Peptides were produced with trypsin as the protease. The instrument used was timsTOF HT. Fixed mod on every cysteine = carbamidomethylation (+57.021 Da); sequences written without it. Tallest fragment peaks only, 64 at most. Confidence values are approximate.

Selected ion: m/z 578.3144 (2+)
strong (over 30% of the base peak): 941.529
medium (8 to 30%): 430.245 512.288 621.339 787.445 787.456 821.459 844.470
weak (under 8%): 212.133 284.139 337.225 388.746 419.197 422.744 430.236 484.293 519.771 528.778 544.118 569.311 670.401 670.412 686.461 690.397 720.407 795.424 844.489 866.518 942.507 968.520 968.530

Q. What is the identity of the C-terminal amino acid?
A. K = lysine.

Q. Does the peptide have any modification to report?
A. No modifications to list.

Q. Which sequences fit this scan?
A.
#1 VDPGPLFPWK	99%

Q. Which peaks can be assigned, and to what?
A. 284.139 -> PW internal | 422.744 -> y7(2+) | 430.245 -> y3 | 512.288 -> PGPLF internal | 519.771 -> y9-18(2+) | 528.778 -> y9(2+) | 569.311 -> precursor-18(2+) | 690.397 -> y5 | 787.445 -> y6 | 844.470 -> y7 | 941.529 -> y8

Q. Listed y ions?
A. y3, y5, y6, y7, y8 and y9.

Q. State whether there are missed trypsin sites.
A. No missed cleavages.

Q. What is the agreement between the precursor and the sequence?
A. Theoretical m/z = 578.3135, thus error = +1.6 ppm.

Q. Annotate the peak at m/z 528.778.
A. m/z: 528.778 | Ion: y9(2+) | Description: the last 9 residues (DPGPLFPWK), charge 2+